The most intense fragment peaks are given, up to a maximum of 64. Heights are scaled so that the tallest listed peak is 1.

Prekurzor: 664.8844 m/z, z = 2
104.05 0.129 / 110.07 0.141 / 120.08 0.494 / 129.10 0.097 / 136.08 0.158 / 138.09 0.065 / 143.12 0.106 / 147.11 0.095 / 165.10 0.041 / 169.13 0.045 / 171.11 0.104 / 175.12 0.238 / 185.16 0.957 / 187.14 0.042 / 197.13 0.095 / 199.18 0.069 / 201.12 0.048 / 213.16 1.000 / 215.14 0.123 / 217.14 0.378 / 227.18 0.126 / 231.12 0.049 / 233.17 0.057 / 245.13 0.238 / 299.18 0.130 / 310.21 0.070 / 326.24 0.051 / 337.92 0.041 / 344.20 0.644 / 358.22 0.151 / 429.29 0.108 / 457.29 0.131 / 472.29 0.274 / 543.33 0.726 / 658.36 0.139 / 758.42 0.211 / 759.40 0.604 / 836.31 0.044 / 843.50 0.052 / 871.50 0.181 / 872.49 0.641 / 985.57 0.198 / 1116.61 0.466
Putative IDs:
1. LVMLLTN[Deamidated]APSIR | 0.99
Mods: deamidation on N7
Monoisotopic mass: 1327.7534 Da
Precursor mass error: +0.7 ppm
Backbone bonds with an ion: 8 of 11
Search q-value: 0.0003
Species: Bacillus subtilis
Neutral mass: 1327.754 Da
Residues whose order the peaks leave open: L1-V2, P9-I11
Matched peaks: 175.12 y1 | 472.29 y4 | 543.33 y5 | 658.36 y6 | 759.40 y7 | 872.49 y8 | 985.57 y9 | 1116.61 y10 | 213.16 b2 | 344.20 b3 | 457.29 b4 | 185.16 a2 | 429.29 a4 | 187.14 int. LT-CO | 197.13 int. LT-H2O | 199.18 int. LL-CO | 201.12 int. SI | 215.14 int. LT | 217.14 int. ML-CO | 227.18 int. LL | 231.12 int. VM | 245.13 int. ML | 358.22 int. MLL | 104.05 imm(M)

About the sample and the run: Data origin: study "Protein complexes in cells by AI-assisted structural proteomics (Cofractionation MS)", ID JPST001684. Derived from Bacillus subtilis subsp. subtilis str. 168. The proteins were cleaved with trypsin. Spectra were acquired on Q Exactive.